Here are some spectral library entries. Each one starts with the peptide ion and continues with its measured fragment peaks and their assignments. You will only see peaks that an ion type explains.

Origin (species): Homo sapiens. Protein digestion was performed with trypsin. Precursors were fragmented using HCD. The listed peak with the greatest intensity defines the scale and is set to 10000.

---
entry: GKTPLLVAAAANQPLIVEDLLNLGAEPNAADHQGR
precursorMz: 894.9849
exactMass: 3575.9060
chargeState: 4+
moz: [183.15, 186.12, 211.14, 214.12, 232.14, 242.15, 243.11, 285.16, 287.17, 324.23, 360.20, 423.30, 457.23, 483.23, 497.25, 592.38, 609.85, 611.78, 612.28, 618.36, 667.37, 668.32, 691.46, 709.46, 725.34, 754.35, 781.88, 782.39, 838.43, 851.54, 922.57, 951.95, 960.46, 965.45, 993.61, 1010.00, 1058.04, 1066.54, 1094.50, 1107.66, 1123.08, 1163.10, 1165.53, 1171.61, 1222.55, 1235.71, 1292.67, 1335.64, 1449.68]
rel_int: [2042, 1628, 3130, 739, 975, 782, 1086, 895, 763, 2507, 925, 1300, 826, 2769, 2686, 1061, 745, 2522, 2896, 1057, 1398, 1512, 853, 2423, 2413, 767, 1582, 1967, 888, 1359, 1868, 780, 3059, 10000, 1565, 5679, 742, 4412, 2117, 1267, 1047, 1663, 1230, 9106, 5532, 3257, 753, 1801, 1862]
ann: ["internal-PL-28", "b(2)", "internal-PL", "internal-AAA", "y(2)", "internal-VAA", "internal-NQ", "internal-NLG", "b(3)", "internal-PLL", "y(3)", "internal-PLLV", "internal-IVED", "y(9)^2", "y(4)", "b(6)-18", "b(13)-17^2", "y(12)^2", "y(5)", "b(13)^2", "internal-PLIVED", "y(13)^2", "b(7)-18", "b(7)", "y(14)^2", "y(7)", "y(15)^2", "y(15)^2 isotope", "y(16)^2", "b(9)", "b(10)", "y(18)-17^2", "y(18)^2", "y(9)", "b(11)", "y(19)^2", "y(20)-17^2", "y(20)^2", "y(10)", "b(12)", "y(21)^2", "y(22)-17^2", "y(11)", "y(22)^2", "y(12)", "b(13)", "y(24)^2", "y(13)", "y(14)"]
Probability correct: 0.99

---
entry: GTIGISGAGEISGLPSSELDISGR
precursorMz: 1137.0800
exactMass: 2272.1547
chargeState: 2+
moz: [175.12, 311.17, 319.17, 329.18, 424.26, 432.26, 547.28, 660.37, 1060.53, 1173.61, 1230.63, 1317.67, 1430.75, 1744.88]
rel_int: [606, 774, 727, 2275, 467, 1990, 477, 789, 10000, 935, 2561, 4463, 3010, 986]
ann: ["y(1)", "b(4)-18", "y(3)", "b(4)", "b(5)-18", "y(4)", "y(5)", "y(6)", "y(10)", "y(11)", "y(12)", "y(13)", "y(14)", "y(18)"]
Probability correct: 0.99

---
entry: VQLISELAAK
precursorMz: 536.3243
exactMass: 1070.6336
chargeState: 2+
moz: [129.10, 130.09, 147.11, 199.18, 200.14, 201.12, 211.11, 217.08, 218.15, 227.18, 228.13, 289.19, 312.16, 330.17, 341.22, 401.20, 402.27, 443.25, 477.78, 514.29, 531.31, 618.35, 731.43, 844.51, 955.55]
rel_int: [2539, 729, 1477, 920, 1100, 4050, 4021, 1527, 1976, 712, 10000, 3167, 914, 3396, 1980, 2458, 2559, 2177, 2294, 1370, 1222, 6899, 5747, 8223, 1688]
ann: ["y(1)-18", "y(1)-17", "y(1)", "internal-LI-28", "a(2)", "y(2)-17", "b(2)-17", "internal-SE", "y(2)", "internal-LI", "b(2)", "y(3)", "internal-ISE-18", "internal-ISE", "b(3)", "internal-SELA", "y(4)", "internal-LISE", "y(9)-18^2", "y(5)-17", "y(5)", "y(6)", "y(7)", "y(8)", "y(9)-17"]
Probability correct: 0.99